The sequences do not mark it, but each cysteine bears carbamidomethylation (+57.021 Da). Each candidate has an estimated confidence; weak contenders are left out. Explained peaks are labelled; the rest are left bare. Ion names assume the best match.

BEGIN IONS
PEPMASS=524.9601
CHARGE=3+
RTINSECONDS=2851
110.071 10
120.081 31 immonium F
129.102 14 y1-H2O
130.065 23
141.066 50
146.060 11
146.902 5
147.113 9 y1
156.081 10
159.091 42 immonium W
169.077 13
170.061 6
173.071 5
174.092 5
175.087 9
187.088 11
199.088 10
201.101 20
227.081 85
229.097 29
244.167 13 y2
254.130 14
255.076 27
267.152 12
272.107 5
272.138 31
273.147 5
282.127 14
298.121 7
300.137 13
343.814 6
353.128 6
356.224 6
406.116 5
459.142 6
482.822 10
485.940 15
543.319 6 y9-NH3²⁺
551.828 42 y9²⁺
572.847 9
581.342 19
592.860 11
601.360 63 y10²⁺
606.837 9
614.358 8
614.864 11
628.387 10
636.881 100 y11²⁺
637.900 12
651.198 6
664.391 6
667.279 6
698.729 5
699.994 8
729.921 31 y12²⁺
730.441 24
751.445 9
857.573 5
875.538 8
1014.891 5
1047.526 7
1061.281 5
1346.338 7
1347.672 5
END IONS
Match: (carb)-AWAVARLSQRFPK
ID confidence: very high
Elemental formula: C72H113N23O17
Intensity explained: 34%
Backbone bonds with an ion: 6 of 12
Species: Homo sapiens
Precursor neutral mass: 1571.858 Da
Order taken from the database: A5-F11

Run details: The biological material was derived from Homo sapiens. The proteins were cleaved with trypsin. Tandem mass spectra were obtained by HCD.